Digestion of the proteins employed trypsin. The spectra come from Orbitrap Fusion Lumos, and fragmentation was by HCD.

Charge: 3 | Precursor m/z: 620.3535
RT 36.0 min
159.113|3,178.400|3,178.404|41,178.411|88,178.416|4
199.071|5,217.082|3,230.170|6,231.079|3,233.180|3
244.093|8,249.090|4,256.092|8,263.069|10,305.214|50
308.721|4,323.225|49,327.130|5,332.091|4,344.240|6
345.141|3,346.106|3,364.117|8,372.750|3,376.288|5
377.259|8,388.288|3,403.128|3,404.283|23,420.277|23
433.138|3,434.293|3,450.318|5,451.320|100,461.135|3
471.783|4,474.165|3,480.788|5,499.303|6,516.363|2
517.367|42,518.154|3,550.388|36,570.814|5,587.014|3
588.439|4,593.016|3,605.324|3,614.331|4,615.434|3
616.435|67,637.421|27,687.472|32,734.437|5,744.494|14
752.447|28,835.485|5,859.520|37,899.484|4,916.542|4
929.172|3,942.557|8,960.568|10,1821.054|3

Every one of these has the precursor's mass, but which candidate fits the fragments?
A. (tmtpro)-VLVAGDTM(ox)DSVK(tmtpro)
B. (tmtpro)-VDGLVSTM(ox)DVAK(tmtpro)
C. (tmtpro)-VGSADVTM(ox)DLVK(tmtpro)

Answer: A ((tmtpro)-VLVAGDTM(ox)DSVK(tmtpro)).

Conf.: 99%
Annotation: 451.32: y1, 616.44: b3, 305.21: tag ion, 517.37: b2, 859.52: b6, 550.39: y2, 687.47: b4, 752.45: y4, 637.42: y3, 404.28: b1, 744.49: b5, 960.57: b7, 263.07: int M(ox)D, 942.56: b7-H2O, 364.12: int DTM(ox), 244.09: int AGD, 199.07: int DT-H2O, 376.29: a1, 734.44: y4-H2O, 835.49: y5-CH4SO, 249.09: int TM(ox), 588.44: a3, 899.48: y5, 434.29: y1-NH3, 231.08: int TM(ox)-H2O, 346.11: int DTM(ox)-H2O, 345.14: int AGDT, 217.08: int DT